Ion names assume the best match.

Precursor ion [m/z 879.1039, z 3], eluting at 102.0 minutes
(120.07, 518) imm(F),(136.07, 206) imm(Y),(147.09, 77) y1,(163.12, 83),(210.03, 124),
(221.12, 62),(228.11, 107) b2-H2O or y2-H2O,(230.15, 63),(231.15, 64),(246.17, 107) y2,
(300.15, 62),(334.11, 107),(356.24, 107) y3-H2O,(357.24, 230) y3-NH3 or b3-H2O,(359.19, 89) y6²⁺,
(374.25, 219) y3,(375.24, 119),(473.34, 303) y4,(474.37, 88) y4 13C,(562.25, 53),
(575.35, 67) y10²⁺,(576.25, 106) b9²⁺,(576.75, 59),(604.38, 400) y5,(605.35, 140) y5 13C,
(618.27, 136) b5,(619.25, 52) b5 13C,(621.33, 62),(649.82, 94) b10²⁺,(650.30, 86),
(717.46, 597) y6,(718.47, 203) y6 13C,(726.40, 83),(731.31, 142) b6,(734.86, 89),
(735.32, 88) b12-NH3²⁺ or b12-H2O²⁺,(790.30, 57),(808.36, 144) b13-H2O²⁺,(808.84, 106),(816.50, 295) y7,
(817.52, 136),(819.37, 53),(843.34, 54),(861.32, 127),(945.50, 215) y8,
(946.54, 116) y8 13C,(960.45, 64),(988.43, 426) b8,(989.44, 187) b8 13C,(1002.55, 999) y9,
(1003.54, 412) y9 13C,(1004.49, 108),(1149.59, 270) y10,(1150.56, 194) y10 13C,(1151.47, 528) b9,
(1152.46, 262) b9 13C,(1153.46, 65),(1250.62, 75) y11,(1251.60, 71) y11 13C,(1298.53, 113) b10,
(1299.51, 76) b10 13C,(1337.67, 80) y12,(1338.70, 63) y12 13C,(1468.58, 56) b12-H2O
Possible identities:
1. [+43.0058]-TTEQDLKEYFSTFGEVLMVQVK	70%
Observed mass: 2634.290 Da

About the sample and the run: The sample comes from Homo sapiens. Digestion was done with trypsin. Spectra were acquired by HCD fragmentation; the instrument was Orbitrap Fusion Lumos. Fragments were measured at unit resolution, so match them within 0.5 m/z.